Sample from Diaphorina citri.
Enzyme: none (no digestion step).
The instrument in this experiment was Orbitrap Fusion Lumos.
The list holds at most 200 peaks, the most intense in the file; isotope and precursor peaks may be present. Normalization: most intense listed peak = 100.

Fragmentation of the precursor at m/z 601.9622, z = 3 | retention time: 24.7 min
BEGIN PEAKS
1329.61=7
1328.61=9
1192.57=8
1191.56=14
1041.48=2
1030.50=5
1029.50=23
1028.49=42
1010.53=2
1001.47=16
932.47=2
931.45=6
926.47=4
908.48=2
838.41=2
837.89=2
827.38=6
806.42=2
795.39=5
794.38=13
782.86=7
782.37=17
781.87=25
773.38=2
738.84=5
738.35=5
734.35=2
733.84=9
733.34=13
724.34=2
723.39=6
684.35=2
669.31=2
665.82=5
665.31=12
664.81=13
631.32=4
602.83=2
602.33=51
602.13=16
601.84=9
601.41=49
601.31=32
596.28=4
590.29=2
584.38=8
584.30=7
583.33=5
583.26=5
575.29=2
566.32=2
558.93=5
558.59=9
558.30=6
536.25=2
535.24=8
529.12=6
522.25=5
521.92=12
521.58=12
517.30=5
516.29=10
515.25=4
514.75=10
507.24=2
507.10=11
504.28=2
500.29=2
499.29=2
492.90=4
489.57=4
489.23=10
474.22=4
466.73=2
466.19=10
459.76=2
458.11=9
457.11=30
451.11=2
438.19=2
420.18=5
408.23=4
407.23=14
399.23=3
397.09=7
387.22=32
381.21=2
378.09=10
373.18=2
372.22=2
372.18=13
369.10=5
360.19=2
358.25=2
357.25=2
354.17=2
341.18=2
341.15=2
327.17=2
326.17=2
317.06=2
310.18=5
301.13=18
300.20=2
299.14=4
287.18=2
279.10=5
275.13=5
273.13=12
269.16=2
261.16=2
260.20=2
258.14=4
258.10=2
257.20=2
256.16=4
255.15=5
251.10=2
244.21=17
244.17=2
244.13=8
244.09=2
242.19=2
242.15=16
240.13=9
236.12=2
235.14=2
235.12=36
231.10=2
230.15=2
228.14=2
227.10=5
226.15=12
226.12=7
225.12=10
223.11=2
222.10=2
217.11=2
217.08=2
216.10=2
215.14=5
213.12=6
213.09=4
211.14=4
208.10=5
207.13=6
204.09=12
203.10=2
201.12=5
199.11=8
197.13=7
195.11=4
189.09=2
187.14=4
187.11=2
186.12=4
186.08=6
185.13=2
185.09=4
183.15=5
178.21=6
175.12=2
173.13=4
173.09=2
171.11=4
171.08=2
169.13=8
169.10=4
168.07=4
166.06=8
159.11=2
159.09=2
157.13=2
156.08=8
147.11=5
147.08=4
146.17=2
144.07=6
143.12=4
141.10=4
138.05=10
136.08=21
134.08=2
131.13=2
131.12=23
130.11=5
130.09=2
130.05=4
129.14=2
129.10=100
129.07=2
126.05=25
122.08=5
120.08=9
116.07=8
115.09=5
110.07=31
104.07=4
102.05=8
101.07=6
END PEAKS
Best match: IQPHHYPHYDRPFP 99%
Theoretical neutral mass: 1802.8641 Da; Intensity explained: 29%; Bond coverage: 11 of 13; Residues the ladder does not order: I1-Q2, P12-F13
Peak labels:
- 101.07: imm. Q
- 110.07: imm. H
- 116.07: y1
- 120.08: imm. F
- 136.08: imm. Y
- 225.12: b2-17
- 242.15: b2
- 360.19: y3
- 372.18: internal PHH
- 373.18: internal PHH+i
- 438.19: internal HHY
- 489.23: y11^3
- 489.57: y11^3+i
- 514.75: y8^2
- 515.25: y8^2+i
- 516.29: y4
- 521.58: y12^3
- 521.92: y12^3+i
- 522.25: y12^3+2i
- 596.28: y9^2
- 631.32: y5
- 664.81: y10^2
- 665.31: y10^2+i
- 665.82: y10^2+2i
- 669.31: internal PHYDR
- 724.34: y11-18^2
- 733.34: y11^2
- 733.84: y11^2+i
- 781.87: y12^2
- 782.37: y12^2+i
- 794.38: y6
- 795.39: y6+i
- 931.45: y7
- 1028.49: y8
- 1029.50: y8+i
- 1030.50: y8+2i
- 1191.56: y9
- 1192.57: y9+i
- 1328.61: y10
- 1329.61: y10+i